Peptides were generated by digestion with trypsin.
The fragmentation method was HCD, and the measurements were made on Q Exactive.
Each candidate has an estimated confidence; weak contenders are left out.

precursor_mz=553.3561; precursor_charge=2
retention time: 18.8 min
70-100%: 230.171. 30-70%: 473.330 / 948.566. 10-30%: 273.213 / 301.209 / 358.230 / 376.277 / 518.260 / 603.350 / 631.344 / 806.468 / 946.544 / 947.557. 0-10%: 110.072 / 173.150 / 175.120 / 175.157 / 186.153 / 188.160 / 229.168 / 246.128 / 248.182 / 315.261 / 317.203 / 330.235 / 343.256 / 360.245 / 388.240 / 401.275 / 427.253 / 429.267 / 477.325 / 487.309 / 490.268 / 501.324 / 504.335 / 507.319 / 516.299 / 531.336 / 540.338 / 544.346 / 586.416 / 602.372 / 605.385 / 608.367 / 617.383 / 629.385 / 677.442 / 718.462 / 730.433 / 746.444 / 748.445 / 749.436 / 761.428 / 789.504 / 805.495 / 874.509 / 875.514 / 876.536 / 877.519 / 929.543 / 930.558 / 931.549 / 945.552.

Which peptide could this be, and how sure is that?
(tmt)-AAGSLTK(tmt)
Assignment confidence: strong

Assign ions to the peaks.
376.28,y1
477.33,y2
677.44,y4
805.50,y6
301.21,b1
429.27,b3
516.30,b4
629.39,b5
730.43,b6
273.21,a1
401.28,a3
544.35,precursor-H2O^2
230.17,intact tag

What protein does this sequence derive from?
Cilia- and flagella-associated protein 61 (CFAP61, Q8NHU2), residues 976 to 982.